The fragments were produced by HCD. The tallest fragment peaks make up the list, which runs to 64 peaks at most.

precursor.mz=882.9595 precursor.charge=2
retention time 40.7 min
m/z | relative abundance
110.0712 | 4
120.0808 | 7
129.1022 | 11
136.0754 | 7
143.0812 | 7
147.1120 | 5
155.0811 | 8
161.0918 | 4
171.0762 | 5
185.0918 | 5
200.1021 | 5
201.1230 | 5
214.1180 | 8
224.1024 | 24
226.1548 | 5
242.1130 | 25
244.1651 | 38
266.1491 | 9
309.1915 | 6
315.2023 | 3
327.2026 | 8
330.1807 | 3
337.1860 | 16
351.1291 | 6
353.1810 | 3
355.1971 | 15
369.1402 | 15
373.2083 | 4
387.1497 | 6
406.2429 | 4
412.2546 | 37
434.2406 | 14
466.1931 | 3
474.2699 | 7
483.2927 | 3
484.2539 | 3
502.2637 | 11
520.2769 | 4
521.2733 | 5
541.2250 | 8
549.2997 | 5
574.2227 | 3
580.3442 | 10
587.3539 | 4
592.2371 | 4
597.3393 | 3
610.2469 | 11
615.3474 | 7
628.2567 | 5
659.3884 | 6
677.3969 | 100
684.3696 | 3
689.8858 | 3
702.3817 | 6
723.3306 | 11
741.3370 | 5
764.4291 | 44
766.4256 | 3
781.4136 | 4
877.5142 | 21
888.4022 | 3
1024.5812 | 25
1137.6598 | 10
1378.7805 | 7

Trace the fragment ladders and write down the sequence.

The precursor appears at m/z 882.9595 with charge 2+; its neutral mass is 1763.904 Da.

The y ions, taken from the C-terminus, build up from water plus a proton (19.018):
y1 147.1120: +128.0942 = K
y2 244.1651: +97.0531 = P
y3 315.2023: +71.0372 = A
y4 412.2546: +97.0523 = P
y5 483.2927: +71.0381 = A
y6 580.3442: +97.0515 = P
y7 677.3969: +97.0527 = P
y8 764.4291: +87.0322 = S
y9 877.5142: +113.0851 = L/I
y10 1024.5812: +147.0670 = F
y11 1137.6598: +113.0786 = L/I
y? 1378.7805: +241.1207 = a stretch that the mass alone does not identify
Interval from the last y ion to the full peptide (MH+): 386.13 = a stretch that the mass alone does not identify

Here is the b series, read from the N-terminus and starting from a proton (1.007):
b? 387.1497: +386.1424 = a stretch that the mass alone does not identify
b? 541.2250: +154.0753 = a gap consistent with G + P
b? 628.2567: +87.0317 = S
b? 741.3370: +113.0803 = L/I
b? 888.4022: +147.0652 = F

So far the sequence reads <gap 386.1424><gap 154.0753>SLFLSPPAPAPK, with masses in place of the unread parts. L stands for leucine or isoleucine, which have the same mass.

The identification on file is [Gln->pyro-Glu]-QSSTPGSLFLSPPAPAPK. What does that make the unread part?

[Gln->pyro-Glu]-QSST accounts for the 386.1424 gap (calc. 386.144).
PG accounts for the 154.0753 gap (calc. 154.074).
Whole peptide: calculated 1763.909 Da, measured 1763.904.

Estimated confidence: 99%
Fragment annotation:
ion	m/z
imm F	120.0808
y1-H2O	129.1022
y1	147.1120
int. PG	155.0811
a2	171.0762
int. SP	185.0918
int. SL	201.1230
int. PGS-H2O	224.1024
y2-H2O	226.1548
int. PGS	242.1130
y2	244.1651
int. PPA	266.1491
y3	315.2023
int. PAPA	337.1860
int. SPPA	353.1810
int. PGSL	355.1971
b4-H2O	369.1402
b4	387.1497
y4	412.2546
int. PPAPA	434.2406
b5-H2O	466.1931
y5	483.2927
int. PGSLF	502.2637
b6	541.2250
y6	580.3442
b7-H2O	610.2469
int. PGSLFL	615.3474
b7	628.2567
y7	677.3969
y14(2+)	689.8858
b8-H2O	723.3306
b8	741.3370
y8	764.4291
y9	877.5142
b9	888.4022
y10	1024.5812
y11	1137.6598
y14	1378.7805